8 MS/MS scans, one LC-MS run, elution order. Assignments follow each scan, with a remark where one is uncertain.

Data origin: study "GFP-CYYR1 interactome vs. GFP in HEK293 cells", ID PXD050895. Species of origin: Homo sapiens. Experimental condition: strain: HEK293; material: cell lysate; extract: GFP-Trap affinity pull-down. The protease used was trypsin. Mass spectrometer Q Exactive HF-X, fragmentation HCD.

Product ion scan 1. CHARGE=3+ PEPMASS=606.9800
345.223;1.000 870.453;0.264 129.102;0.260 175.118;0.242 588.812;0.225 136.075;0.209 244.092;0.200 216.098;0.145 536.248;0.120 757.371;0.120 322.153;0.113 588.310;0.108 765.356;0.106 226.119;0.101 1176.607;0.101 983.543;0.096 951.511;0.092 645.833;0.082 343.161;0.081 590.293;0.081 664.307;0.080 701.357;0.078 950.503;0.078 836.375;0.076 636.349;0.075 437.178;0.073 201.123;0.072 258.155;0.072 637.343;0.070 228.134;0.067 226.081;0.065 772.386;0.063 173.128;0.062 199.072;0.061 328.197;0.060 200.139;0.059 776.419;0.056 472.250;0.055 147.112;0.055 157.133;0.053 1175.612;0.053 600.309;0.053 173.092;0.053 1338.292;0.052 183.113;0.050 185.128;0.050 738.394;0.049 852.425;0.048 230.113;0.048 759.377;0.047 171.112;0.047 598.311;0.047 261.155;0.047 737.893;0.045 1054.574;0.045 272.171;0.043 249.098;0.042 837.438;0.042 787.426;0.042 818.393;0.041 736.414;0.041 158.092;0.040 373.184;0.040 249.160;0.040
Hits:
1. KLQEEELLATQVDM[Oxidation]R [99%]
Formula: C76H131N21O28S | Theoretical neutral mass: 1817.9193 Da | Precursor neutral mass: 1817.918 Da
Peaks accounted for:
345.223;1.000 [n/a] 870.453;0.264 [b7] 129.102;0.260 [n/a] 175.118;0.242 [y1] 588.812;0.225 [n/a] 136.075;0.209 [n/a] 244.092;0.200 [n/a] 216.098;0.145 [n/a] 536.248;0.120 [y4] 757.371;0.120 [b6] 322.153;0.113 [y2] 588.310;0.108 [n/a] 765.356;0.106 [y6] 226.119;0.101 [n/a] 1176.607;0.101 [n/a] 983.543;0.096 [b8] 951.511;0.092 [n/a] 645.833;0.082 [n/a] 343.161;0.081 [internal-QVD] 590.293;0.081 [n/a] 664.307;0.080 [y5] 701.357;0.078 [y6-CH4SO] 950.503;0.078 [n/a] 836.375;0.076 [n/a] 636.349;0.075 [n/a] 437.178;0.073 [y3] 201.123;0.072 [n/a] 258.155;0.072 [y2-CH4SO] 637.343;0.070 [n/a] 228.134;0.067 [n/a] 226.081;0.065 [n/a] 772.386;0.063 [n/a] 173.128;0.062 [n/a] 199.072;0.061 [n/a] 328.197;0.060 [n/a] 200.139;0.059 [n/a] 776.419;0.056 [n/a] 472.250;0.055 [y4-CH4SO] 147.112;0.055 [n/a] 157.133;0.053 [n/a] 1175.612;0.053 [n/a] 600.309;0.053 [y5-CH4SO] 173.092;0.053 [n/a] 1338.292;0.052 [n/a] 183.113;0.050 [n/a] 185.128;0.050 [n/a] 738.394;0.049 [n/a] 852.425;0.048 [n/a] 230.113;0.048 [n/a] 759.377;0.047 [n/a] 171.112;0.047 [n/a] 598.311;0.047 [n/a] 261.155;0.047 [n/a] 737.893;0.045 [n/a] 1054.574;0.045 [b9] 272.171;0.043 [n/a] 249.098;0.042 [n/a] 837.438;0.042 [n/a] 787.426;0.042 [n/a] 818.393;0.041 [n/a] 736.414;0.041 [n/a] 158.092;0.040 [y1-NH3] 373.184;0.040 [y3-CH4SO] 249.160;0.040 [n/a]

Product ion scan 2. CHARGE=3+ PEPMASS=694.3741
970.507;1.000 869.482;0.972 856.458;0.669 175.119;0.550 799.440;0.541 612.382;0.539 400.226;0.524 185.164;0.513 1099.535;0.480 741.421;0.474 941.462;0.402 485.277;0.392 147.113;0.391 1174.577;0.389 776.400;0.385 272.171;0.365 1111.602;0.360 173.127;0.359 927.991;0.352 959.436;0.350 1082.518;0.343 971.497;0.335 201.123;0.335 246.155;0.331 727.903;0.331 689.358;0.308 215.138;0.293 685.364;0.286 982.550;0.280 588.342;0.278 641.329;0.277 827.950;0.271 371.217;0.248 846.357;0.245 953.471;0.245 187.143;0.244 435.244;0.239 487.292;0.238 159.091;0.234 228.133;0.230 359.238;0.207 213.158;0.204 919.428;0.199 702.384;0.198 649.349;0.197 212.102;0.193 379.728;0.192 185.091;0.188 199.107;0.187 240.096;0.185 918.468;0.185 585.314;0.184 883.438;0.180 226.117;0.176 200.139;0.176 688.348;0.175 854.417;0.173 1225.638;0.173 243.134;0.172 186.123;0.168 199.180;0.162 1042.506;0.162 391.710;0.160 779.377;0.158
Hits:
1. IRTLQEQLENGPNTQLAR [99%]
Formula: C87H149N29O30 | Theoretical neutral mass: 2080.1025 Da | Precursor neutral mass: 2080.100 Da
Peaks accounted for:
970.507;1.000 [y9] 869.482;0.972 [b7] 856.458;0.669 [y8] 175.119;0.550 [y1] 799.440;0.541 [y7] 612.382;0.539 [b5] 400.226;0.524 [y7++] 185.164;0.513 [n/a] 1099.535;0.480 [y10] 741.421;0.474 [b6] 941.462;0.402 [n/a] 485.277;0.392 [n/a] 147.113;0.391 [n/a] 1174.577;0.389 [n/a] 776.400;0.385 [n/a] 272.171;0.365 [n/a] 1111.602;0.360 [b9] 173.127;0.359 [n/a] 927.991;0.352 [n/a] 959.436;0.350 [n/a] 1082.518;0.343 [y10-NH3] 971.497;0.335 [n/a] 201.123;0.335 [n/a] 246.155;0.331 [y2] 727.903;0.331 [n/a] 689.358;0.308 [n/a] 215.138;0.293 [internal-TL] 685.364;0.286 [y6-NH3] 982.550;0.280 [b8] 588.342;0.278 [y5] 641.329;0.277 [n/a] 827.950;0.271 [n/a] 371.217;0.248 [b6++] 846.357;0.245 [n/a] 953.471;0.245 [y9-NH3] 187.143;0.244 [internal-TL-CO] 435.244;0.239 [b7++] 487.292;0.238 [y4] 159.091;0.234 [n/a] 228.133;0.230 [n/a] 359.238;0.207 [y3] 213.158;0.204 [n/a] 919.428;0.199 [n/a] 702.384;0.198 [y6] 649.349;0.197 [n/a] 212.102;0.193 [internal-PN] 379.728;0.192 [n/a] 185.091;0.188 [n/a] 199.107;0.187 [n/a] 240.096;0.185 [n/a] 918.468;0.185 [b16++] 585.314;0.184 [n/a] 883.438;0.180 [n/a] 226.117;0.176 [n/a] 200.139;0.176 [n/a] 688.348;0.175 [n/a] 854.417;0.173 [n/a] 1225.638;0.173 [b10] 243.134;0.172 [internal-LE] 186.123;0.168 [b3++] 199.180;0.162 [n/a] 1042.506;0.162 [n/a] 391.710;0.160 [y7-NH3++] 779.377;0.158 [n/a]

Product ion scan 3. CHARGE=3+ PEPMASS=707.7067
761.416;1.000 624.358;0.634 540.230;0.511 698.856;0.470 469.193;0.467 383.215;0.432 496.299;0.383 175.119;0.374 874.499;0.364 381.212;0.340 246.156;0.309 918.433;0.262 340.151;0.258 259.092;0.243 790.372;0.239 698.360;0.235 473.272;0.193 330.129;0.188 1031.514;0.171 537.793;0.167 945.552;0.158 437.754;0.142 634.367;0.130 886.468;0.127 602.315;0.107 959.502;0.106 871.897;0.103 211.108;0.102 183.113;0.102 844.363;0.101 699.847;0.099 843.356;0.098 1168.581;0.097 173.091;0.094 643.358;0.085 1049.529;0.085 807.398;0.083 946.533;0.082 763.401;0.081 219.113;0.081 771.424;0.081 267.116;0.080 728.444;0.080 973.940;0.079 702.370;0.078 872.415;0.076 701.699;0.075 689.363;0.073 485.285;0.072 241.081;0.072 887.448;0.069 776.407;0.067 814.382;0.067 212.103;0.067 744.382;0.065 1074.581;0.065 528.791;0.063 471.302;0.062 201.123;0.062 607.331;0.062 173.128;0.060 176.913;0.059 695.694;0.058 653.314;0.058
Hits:
1. LSRADLTEYLSTHYKAPR [90%]
Formula: C94H149N27O29 | Theoretical neutral mass: 2120.1015 Da | Precursor neutral mass: 2120.098 Da
Peaks accounted for:
761.416;1.000 [n/a] 624.358;0.634 [n/a] 540.230;0.511 [n/a] 698.856;0.470 [n/a] 469.193;0.467 [n/a] 383.215;0.432 [n/a] 496.299;0.383 [n/a] 175.119;0.374 [y1] 874.499;0.364 [n/a] 381.212;0.340 [n/a] 246.156;0.309 [n/a] 918.433;0.262 [n/a] 340.151;0.258 [n/a] 259.092;0.243 [n/a] 790.372;0.239 [n/a] 698.360;0.235 [n/a] 473.272;0.193 [n/a] 330.129;0.188 [n/a] 1031.514;0.171 [b9-H2O] 537.793;0.167 [n/a] 945.552;0.158 [n/a] 437.754;0.142 [n/a] 634.367;0.130 [y5] 886.468;0.127 [b8] 602.315;0.107 [n/a] 959.502;0.106 [y8] 871.897;0.103 [n/a] 211.108;0.102 [n/a] 183.113;0.102 [b2-H2O] 844.363;0.101 [n/a] 699.847;0.099 [n/a] 843.356;0.098 [n/a] 1168.581;0.097 [n/a] 173.091;0.094 [n/a] 643.358;0.085 [n/a] 1049.529;0.085 [b9] 807.398;0.083 [n/a] 946.533;0.082 [n/a] 763.401;0.081 [n/a] 219.113;0.081 [n/a] 771.424;0.081 [y6] 267.116;0.080 [n/a] 728.444;0.080 [n/a] 973.940;0.079 [n/a] 702.370;0.078 [n/a] 872.415;0.076 [n/a] 701.699;0.075 [parent-H2O+++] 689.363;0.073 [n/a] 485.285;0.072 [n/a] 241.081;0.072 [n/a] 887.448;0.069 [n/a] 776.407;0.067 [n/a] 814.382;0.067 [n/a] 212.103;0.067 [n/a] 744.382;0.065 [b13++] 1074.581;0.065 [n/a] 528.791;0.063 [n/a] 471.302;0.062 [y4] 201.123;0.062 [b2] 607.331;0.062 [n/a] 173.128;0.060 [a2] 176.913;0.059 [n/a] 695.694;0.058 [n/a] 653.314;0.058 [n/a]

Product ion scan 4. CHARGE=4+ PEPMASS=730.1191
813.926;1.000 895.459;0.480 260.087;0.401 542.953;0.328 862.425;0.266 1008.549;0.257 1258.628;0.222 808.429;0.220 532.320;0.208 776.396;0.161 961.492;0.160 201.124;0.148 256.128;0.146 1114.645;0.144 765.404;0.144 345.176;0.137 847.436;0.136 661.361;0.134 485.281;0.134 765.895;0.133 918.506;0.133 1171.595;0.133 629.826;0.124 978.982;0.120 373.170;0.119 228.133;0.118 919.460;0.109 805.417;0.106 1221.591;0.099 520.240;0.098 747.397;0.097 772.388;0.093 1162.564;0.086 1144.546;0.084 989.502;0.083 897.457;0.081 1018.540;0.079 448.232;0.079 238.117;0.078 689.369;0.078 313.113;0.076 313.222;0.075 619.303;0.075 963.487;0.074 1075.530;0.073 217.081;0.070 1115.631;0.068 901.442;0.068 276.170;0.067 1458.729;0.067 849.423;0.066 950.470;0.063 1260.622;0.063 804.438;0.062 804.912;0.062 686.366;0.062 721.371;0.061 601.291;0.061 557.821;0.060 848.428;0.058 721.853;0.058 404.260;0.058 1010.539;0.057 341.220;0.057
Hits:
1. SGDIFKVDVGGSEPASLSYLSFEGATKR [99%]
Formula: C129H201N33O44 | Theoretical neutral mass: 2916.4505 Da | Precursor neutral mass: 2916.447 Da
Peaks accounted for:
813.926;1.000 [y15++] 895.459;0.480 [y8] 260.087;0.401 [b3] 542.953;0.328 [y15+++] 862.425;0.266 [b8] 1008.549;0.257 [y9] 1258.628;0.222 [y11] 808.429;0.220 [y7] 532.320;0.208 [y5] 776.396;0.161 [n/a] 961.492;0.160 [b9] 201.124;0.148 [internal-SL] 256.128;0.146 [internal-PAS] 1114.645;0.144 [n/a] 765.404;0.144 [y14++] 345.176;0.137 [a4] 847.436;0.136 [n/a] 661.361;0.134 [y6] 485.281;0.134 [n/a] 765.895;0.133 [n/a] 918.506;0.133 [n/a] 1171.595;0.133 [y10] 629.826;0.124 [y11++] 978.982;0.120 [y19++] 373.170;0.119 [b4] 228.133;0.118 [n/a] 919.460;0.109 [n/a] 805.417;0.106 [y15-NH3++] 1221.591;0.099 [n/a] 520.240;0.098 [b5] 747.397;0.097 [b7] 772.388;0.093 [n/a] 1162.564;0.086 [b12] 1144.546;0.084 [b12-H2O] 989.502;0.083 [n/a] 897.457;0.081 [n/a] 1018.540;0.079 [n/a] 448.232;0.079 [y8++] 238.117;0.078 [internal-PAS-H2O] 689.369;0.078 [n/a] 313.113;0.076 [n/a] 313.222;0.075 [n/a] 619.303;0.075 [internal-PASLSY] 963.487;0.074 [n/a] 1075.530;0.073 [b11] 217.081;0.070 [internal-SE] 1115.631;0.068 [n/a] 901.442;0.068 [n/a] 276.170;0.067 [internal-FK] 1458.729;0.067 [n/a] 849.423;0.066 [n/a] 950.470;0.063 [y18++] 1260.622;0.063 [n/a] 804.438;0.062 [n/a] 804.912;0.062 [y15-H2O++] 686.366;0.062 [y12++] 721.371;0.061 [y13-NH3++] 601.291;0.061 [n/a] 557.821;0.060 [n/a] 848.428;0.058 [n/a] 721.853;0.058 [b15-NH3++] 404.260;0.058 [y3] 1010.539;0.057 [n/a] 341.220;0.057 [n/a]

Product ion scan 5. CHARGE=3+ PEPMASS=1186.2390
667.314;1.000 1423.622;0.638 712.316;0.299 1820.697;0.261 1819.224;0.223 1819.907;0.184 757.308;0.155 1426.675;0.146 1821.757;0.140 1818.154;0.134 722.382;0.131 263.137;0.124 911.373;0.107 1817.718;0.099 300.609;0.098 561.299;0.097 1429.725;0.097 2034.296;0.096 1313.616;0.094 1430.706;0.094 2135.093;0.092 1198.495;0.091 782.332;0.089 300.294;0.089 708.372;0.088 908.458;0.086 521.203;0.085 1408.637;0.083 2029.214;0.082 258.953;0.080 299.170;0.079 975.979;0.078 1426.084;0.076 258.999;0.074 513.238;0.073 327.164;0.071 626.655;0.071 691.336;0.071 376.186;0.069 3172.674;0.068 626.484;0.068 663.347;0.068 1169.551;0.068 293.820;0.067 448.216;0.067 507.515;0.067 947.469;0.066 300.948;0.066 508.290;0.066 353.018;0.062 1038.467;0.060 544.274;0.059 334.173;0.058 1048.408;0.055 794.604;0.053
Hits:
1. YVANLFPYKGYIWNYGAIPQTWEDPGHNDK [90%]
Formula: C169H230N40O46 | Theoretical neutral mass: 3555.6888 Da | Precursor neutral mass: 3555.695 Da
Peaks accounted for:
667.314;1.000 [y6] 1423.622;0.638 [y12] 712.316;0.299 [y12++] 1820.697;0.261 [n/a] 1819.224;0.223 [n/a] 1819.907;0.184 [n/a] 757.308;0.155 [internal-PQTWED] 1426.675;0.146 [n/a] 1821.757;0.140 [n/a] 1818.154;0.134 [n/a] 722.382;0.131 [internal-PYKGYI] 263.137;0.124 [b2] 911.373;0.107 [y8] 1817.718;0.099 [n/a] 300.609;0.098 [n/a] 561.299;0.097 [b5] 1429.725;0.097 [b12] 2034.296;0.096 [n/a] 1313.616;0.094 [n/a] 1430.706;0.094 [n/a] 2135.093;0.092 [n/a] 1198.495;0.091 [y10] 782.332;0.089 [y7] 300.294;0.089 [n/a] 708.372;0.088 [b6] 908.458;0.086 [n/a] 521.203;0.085 [internal-PGHND] 1408.637;0.083 [n/a] 2029.214;0.082 [n/a] 258.953;0.080 [n/a] 299.170;0.079 [internal-ANL] 975.979;0.078 [n/a] 1426.084;0.076 [n/a] 258.999;0.074 [n/a] 513.238;0.073 [y4] 327.164;0.071 [internal-PQT] 626.655;0.071 [n/a] 691.336;0.071 [b6-NH3] 376.186;0.069 [y3] 3172.674;0.068 [n/a] 626.484;0.068 [n/a] 663.347;0.068 [n/a] 1169.551;0.068 [n/a] 293.820;0.067 [n/a] 448.216;0.067 [b4] 507.515;0.067 [n/a] 947.469;0.066 [n/a] 300.948;0.066 [n/a] 508.290;0.066 [n/a] 353.018;0.062 [n/a] 1038.467;0.060 [n/a] 544.274;0.059 [b5-NH3] 334.173;0.058 [b3] 1048.408;0.055 [n/a] 794.604;0.053 [n/a]

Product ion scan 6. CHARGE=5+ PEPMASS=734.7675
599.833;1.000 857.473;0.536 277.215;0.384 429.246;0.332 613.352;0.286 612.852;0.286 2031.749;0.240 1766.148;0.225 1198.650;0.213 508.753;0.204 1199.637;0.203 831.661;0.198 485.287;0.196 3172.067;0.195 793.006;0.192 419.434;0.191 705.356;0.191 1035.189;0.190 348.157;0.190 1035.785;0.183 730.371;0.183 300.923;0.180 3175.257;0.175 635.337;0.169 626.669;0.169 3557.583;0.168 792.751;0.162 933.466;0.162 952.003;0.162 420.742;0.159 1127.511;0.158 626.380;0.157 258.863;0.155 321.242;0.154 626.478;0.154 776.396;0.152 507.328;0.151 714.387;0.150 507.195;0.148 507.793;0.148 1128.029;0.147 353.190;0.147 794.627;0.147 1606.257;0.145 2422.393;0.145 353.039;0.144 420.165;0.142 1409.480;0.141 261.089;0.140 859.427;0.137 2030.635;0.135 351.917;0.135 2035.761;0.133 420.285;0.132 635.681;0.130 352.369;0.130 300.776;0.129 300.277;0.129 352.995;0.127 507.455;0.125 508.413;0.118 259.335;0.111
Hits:
1. AFEMEFDLDKALEEVPIHIEDPPFPSLRQEK [60%]
Precursor neutral mass: 3668.801 Da
Peaks accounted for:
599.833;1.000 [y10++] 857.473;0.536 [y7] 277.215;0.384 [n/a] 429.246;0.332 [y7++] 613.352;0.286 [n/a] 612.852;0.286 [n/a] 2031.749;0.240 [n/a] 1766.148;0.225 [n/a] 1198.650;0.213 [y10] 508.753;0.204 [n/a] 1199.637;0.203 [n/a] 831.661;0.198 [n/a] 485.287;0.196 [n/a] 3172.067;0.195 [n/a] 793.006;0.192 [n/a] 419.434;0.191 [n/a] 705.356;0.191 [internal-PIHIED] 1035.189;0.190 [n/a] 348.157;0.190 [b3] 1035.785;0.183 [n/a] 730.371;0.183 [n/a] 300.923;0.180 [n/a] 3175.257;0.175 [n/a] 635.337;0.169 [n/a] 626.669;0.169 [n/a] 3557.583;0.168 [n/a] 792.751;0.162 [n/a] 933.466;0.162 [n/a] 952.003;0.162 [y16++] 420.742;0.159 [n/a] 1127.511;0.158 [n/a] 626.380;0.157 [n/a] 258.863;0.155 [n/a] 321.242;0.154 [n/a] 626.478;0.154 [n/a] 776.396;0.152 [n/a] 507.328;0.151 [n/a] 714.387;0.150 [n/a] 507.195;0.148 [n/a] 507.793;0.148 [n/a] 1128.029;0.147 [n/a] 353.190;0.147 [n/a] 794.627;0.147 [n/a] 1606.257;0.145 [n/a] 2422.393;0.145 [n/a] 353.039;0.144 [n/a] 420.165;0.142 [n/a] 1409.480;0.141 [n/a] 261.089;0.140 [n/a] 859.427;0.137 [n/a] 2030.635;0.135 [n/a] 351.917;0.135 [n/a] 2035.761;0.133 [n/a] 420.285;0.132 [n/a] 635.681;0.130 [n/a] 352.369;0.130 [n/a] 300.776;0.129 [n/a] 300.277;0.129 [n/a] 352.995;0.127 [n/a] 507.455;0.125 [n/a] 508.413;0.118 [n/a] 259.335;0.111 [n/a]

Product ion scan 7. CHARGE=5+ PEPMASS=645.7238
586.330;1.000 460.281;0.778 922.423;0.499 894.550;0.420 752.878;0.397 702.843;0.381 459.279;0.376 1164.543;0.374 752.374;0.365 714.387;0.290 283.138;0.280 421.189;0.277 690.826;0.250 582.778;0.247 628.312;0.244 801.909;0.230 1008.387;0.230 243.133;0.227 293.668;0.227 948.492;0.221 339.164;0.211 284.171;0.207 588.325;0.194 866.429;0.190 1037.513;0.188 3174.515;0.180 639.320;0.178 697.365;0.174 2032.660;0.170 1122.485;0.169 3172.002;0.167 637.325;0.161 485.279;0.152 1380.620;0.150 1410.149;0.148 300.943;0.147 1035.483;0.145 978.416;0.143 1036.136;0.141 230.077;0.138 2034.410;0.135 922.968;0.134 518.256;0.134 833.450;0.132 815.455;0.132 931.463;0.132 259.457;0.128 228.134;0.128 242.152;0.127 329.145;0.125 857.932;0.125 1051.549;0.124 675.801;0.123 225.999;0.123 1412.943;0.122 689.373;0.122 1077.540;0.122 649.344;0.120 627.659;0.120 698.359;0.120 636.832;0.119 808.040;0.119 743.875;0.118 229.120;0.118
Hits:
1. SLRTEYGDLELCIEVVDNVQDAIDHIHK [90%]
Formula: C139H222N38O48S | Theoretical neutral mass: 3223.5819 Da | Precursor neutral mass: 3223.583 Da
Peaks accounted for:
586.330;1.000 [n/a] 460.281;0.778 [n/a] 922.423;0.499 [b8] 894.550;0.420 [n/a] 752.878;0.397 [y13++ isotope] 702.843;0.381 [y12++] 459.279;0.376 [n/a] 1164.543;0.374 [b10] 752.374;0.365 [y13++] 714.387;0.290 [n/a] 283.138;0.280 [n/a] 421.189;0.277 [n/a] 690.826;0.250 [b12++] 582.778;0.247 [b10++] 628.312;0.244 [y27^5] 801.909;0.230 [y14++] 1008.387;0.230 [n/a] 243.133;0.227 [n/a] 293.668;0.227 [n/a] 948.492;0.221 [y8] 339.164;0.211 [n/a] 284.171;0.207 [y2] 588.325;0.194 [n/a] 866.429;0.190 [y15++] 1037.513;0.188 [n/a] 3174.515;0.180 [n/a] 639.320;0.178 [b11++] 697.365;0.174 [n/a] 2032.660;0.170 [n/a] 1122.485;0.169 [n/a] 3172.002;0.167 [n/a] 637.325;0.161 [n/a] 485.279;0.152 [n/a] 1380.620;0.150 [b12] 1410.149;0.148 [n/a] 300.943;0.147 [n/a] 1035.483;0.145 [n/a] 978.416;0.143 [n/a] 1036.136;0.141 [n/a] 230.077;0.138 [n/a] 2034.410;0.135 [n/a] 922.968;0.134 [y16++] 518.256;0.134 [b9++] 833.450;0.132 [y7] 815.455;0.132 [y7-H2O] 931.463;0.132 [y8-NH3] 259.457;0.128 [n/a] 228.134;0.128 [n/a] 242.152;0.127 [n/a] 329.145;0.125 [internal-VDN] 857.932;0.125 [y15-NH3++] 1051.549;0.124 [n/a] 675.801;0.123 [n/a] 225.999;0.123 [n/a] 1412.943;0.122 [n/a] 689.373;0.122 [n/a] 1077.540;0.122 [n/a] 649.344;0.120 [y5] 627.659;0.120 [n/a] 698.359;0.120 [n/a] 636.832;0.119 [n/a] 808.040;0.119 [n/a] 743.875;0.118 [y13-NH3++] 229.120;0.118 [n/a]

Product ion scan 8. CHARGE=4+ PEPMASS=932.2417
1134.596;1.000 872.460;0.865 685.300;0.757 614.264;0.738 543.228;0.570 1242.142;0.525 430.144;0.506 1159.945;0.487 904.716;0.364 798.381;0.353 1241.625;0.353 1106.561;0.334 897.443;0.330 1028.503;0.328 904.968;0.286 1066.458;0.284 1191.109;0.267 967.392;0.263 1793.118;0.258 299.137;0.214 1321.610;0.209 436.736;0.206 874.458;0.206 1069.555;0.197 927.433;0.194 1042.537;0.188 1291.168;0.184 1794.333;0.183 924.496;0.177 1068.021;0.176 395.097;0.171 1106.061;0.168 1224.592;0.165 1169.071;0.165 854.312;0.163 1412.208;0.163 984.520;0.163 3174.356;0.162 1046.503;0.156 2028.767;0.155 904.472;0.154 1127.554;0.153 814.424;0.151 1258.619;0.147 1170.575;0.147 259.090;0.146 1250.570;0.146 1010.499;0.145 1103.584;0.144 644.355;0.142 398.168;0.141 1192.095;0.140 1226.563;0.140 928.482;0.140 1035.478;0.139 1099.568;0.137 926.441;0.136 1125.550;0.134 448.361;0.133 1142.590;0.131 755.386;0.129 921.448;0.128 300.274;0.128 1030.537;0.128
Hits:
1. LMSLQATEATVVTLGEDNLIIREEQVPMELVQR [60%]
Precursor neutral mass: 3724.938 Da
Peaks accounted for:
1134.596;1.000 [y19++] 872.460;0.865 [y7] 685.300;0.757 [n/a] 614.264;0.738 [n/a] 543.228;0.570 [n/a] 1242.142;0.525 [n/a] 430.144;0.506 [n/a] 1159.945;0.487 [n/a] 904.716;0.364 [n/a] 798.381;0.353 [n/a] 1241.625;0.353 [y21++] 1106.561;0.334 [y18++ isotope] 897.443;0.330 [n/a] 1028.503;0.328 [b10-H2O] 904.968;0.286 [n/a] 1066.458;0.284 [n/a] 1191.109;0.267 [y20++] 967.392;0.263 [n/a] 1793.118;0.258 [n/a] 299.137;0.214 [n/a] 1321.610;0.209 [n/a] 436.736;0.206 [y7++] 874.458;0.206 [n/a] 1069.555;0.197 [n/a] 927.433;0.194 [b9-H2O] 1042.537;0.188 [n/a] 1291.168;0.184 [y22++] 1794.333;0.183 [n/a] 924.496;0.177 [n/a] 1068.021;0.176 [n/a] 395.097;0.171 [n/a] 1106.061;0.168 [y18++] 1224.592;0.165 [n/a] 1169.071;0.165 [n/a] 854.312;0.163 [n/a] 1412.208;0.163 [n/a] 984.520;0.163 [n/a] 3174.356;0.162 [n/a] 1046.503;0.156 [b10] 2028.767;0.155 [n/a] 904.472;0.154 [n/a] 1127.554;0.153 [b11-H2O] 814.424;0.151 [n/a] 1258.619;0.147 [n/a] 1170.575;0.147 [n/a] 259.090;0.146 [n/a] 1250.570;0.146 [n/a] 1010.499;0.145 [n/a] 1103.584;0.144 [n/a] 644.355;0.142 [b6] 398.168;0.141 [n/a] 1192.095;0.140 [n/a] 1226.563;0.140 [n/a] 928.482;0.140 [n/a] 1035.478;0.139 [n/a] 1099.568;0.137 [y9] 926.441;0.136 [n/a] 1125.550;0.134 [y19-H2O++] 448.361;0.133 [n/a] 1142.590;0.131 [n/a] 755.386;0.129 [n/a] 921.448;0.128 [n/a] 300.274;0.128 [n/a] 1030.537;0.128 [n/a]